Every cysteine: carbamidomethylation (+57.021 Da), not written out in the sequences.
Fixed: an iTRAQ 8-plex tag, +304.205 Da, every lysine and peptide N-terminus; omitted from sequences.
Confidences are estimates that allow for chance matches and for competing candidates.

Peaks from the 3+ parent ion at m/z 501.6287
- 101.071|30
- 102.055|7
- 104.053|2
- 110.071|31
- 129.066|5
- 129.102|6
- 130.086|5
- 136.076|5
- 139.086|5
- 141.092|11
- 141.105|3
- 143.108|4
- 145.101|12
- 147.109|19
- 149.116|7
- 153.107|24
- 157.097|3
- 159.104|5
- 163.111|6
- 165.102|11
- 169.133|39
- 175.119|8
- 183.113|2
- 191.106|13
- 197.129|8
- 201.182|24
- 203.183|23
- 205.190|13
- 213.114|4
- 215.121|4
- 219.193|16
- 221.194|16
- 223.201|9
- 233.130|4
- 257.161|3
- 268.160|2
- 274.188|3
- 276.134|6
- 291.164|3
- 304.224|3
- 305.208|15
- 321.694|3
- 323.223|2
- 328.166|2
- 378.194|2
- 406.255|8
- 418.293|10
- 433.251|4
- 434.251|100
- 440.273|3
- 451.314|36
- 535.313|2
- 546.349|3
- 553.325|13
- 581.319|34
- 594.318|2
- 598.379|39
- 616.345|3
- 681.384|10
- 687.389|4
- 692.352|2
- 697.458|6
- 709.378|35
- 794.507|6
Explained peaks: 451.314 = y1 +K, 598.379 = y2 +F, 697.458 = y3 +V, 794.507 = y4 +P, 535.313 = y6++ +FQ, 434.251 = b1 +E, 581.319 = b2 +F, 709.378 = b3 +Q, 692.352 = b3-NH3, 406.255 = a1, 553.325 = a2, 681.384 = a3, 101.071 = Q immonium, 102.055 = E immonium, 305.208 = whole tag
ID: EFQPVFK
Confidence in the match: 0.99
PTMs: only the fixed ones | Molecular formula: C58[13C]14H111N15[15N]2O17 | Theoretical neutral mass: 1501.8754 Da | Precursor mass error: -7.4 ppm | Share of listed intensity explained: 46% | From protein: HEAT repeat-containing protein 3 (HEATR3, A0A452EWX2) | Location: 631-637 | Observed mass: 1501.864 Da

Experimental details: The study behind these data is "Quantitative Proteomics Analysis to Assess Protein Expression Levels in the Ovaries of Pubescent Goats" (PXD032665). Sample species: Capra hircus. The sample: strain: Anhui white goat; material: ovary; itraq mix: prepubertal and pubertal ovaries. Digested with trypsin. Run on Q Exactive HF.